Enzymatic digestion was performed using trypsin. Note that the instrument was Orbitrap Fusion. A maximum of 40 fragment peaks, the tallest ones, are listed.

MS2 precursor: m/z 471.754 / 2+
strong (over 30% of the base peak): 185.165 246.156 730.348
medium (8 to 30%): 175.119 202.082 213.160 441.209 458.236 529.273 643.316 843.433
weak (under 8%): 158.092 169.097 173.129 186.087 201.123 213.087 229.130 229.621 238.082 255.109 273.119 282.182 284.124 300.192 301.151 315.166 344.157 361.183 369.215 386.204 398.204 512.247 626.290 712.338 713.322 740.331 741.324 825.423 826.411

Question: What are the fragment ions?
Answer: 158.092 [y1-NH3+], 169.097 [int. AP], 173.129 [int. LS-CO], 175.119 [y1+], 185.165 [a2+], 186.087 [int. NA], 201.123 [int. LS], 202.082 [int. SN], 213.087 [int. PD], 213.160 [b2+], 229.130 [y2-NH3+], 229.621 [y4++], 246.156 [y2+], 255.109 [int. SNA-H2O], 273.119 [int. SNA], 282.182 [b3-H2O+], 284.124 [int. APD], 300.192 [b3+], 315.166 [int. LSN], 344.157 [y3-NH3+], 361.183 [y3+], 386.204 [int. LSNA], 441.209 [y4-NH3+], 458.236 [y4+], 512.247 [y5-NH3+], 529.273 [y5+], 626.290 [y6-NH3+], 643.316 [y6+], 712.338 [y7-H2O+], 713.322 [y7-NH3+], 730.348 [y7+], 825.423 [y8-H2O+], 826.411 [y8-NH3+], 843.433 [y8+]

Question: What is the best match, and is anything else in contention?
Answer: VLSNAPDAR - confident, 99%